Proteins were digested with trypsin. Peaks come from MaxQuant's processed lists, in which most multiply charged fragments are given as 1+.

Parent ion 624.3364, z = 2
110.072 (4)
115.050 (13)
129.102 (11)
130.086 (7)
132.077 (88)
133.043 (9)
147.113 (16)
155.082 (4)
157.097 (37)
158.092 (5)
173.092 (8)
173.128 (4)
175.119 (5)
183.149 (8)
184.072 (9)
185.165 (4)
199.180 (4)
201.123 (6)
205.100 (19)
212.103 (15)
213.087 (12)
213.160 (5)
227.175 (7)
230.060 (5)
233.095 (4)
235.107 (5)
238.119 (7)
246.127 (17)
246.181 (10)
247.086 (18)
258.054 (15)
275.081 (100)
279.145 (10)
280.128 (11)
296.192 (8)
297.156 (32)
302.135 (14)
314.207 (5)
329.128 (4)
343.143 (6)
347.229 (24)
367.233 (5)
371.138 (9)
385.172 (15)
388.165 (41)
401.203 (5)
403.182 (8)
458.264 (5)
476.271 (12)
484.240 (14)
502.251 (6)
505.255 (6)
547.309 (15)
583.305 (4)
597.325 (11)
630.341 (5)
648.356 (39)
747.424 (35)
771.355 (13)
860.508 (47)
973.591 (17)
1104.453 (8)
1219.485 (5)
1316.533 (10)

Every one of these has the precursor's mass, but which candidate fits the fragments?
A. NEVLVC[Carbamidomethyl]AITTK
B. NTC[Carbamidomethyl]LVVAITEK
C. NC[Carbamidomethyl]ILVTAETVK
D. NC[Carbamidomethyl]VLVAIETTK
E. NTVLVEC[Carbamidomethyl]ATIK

C.

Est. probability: 0.99
What each peak is:
129.102 → y(1)-18
130.086 → y(1)-17
133.043 → imm C(cam)
147.113 → y(1)
155.082 → TA-18 internal
173.092 → TA internal
173.128 → VT-28 internal
185.165 → LV-28 internal
199.180 → IL-28 internal
201.123 → VT internal
213.160 → LV internal
227.175 → IL internal
246.181 → y(2)
247.086 → a(2)
258.054 → b(2)-17
275.081 → b(2)
302.135 → TAE internal
314.207 → LVT internal
347.229 → y(3)
371.138 → b(3)-17
388.165 → b(3)
401.203 → VTAE internal
403.182 → TAET internal
458.264 → y(4)-18
476.271 → y(4)
547.309 → y(5)
630.341 → y(6)-18
648.356 → y(6)
747.424 → y(7)
860.508 → y(8)
973.591 → y(9)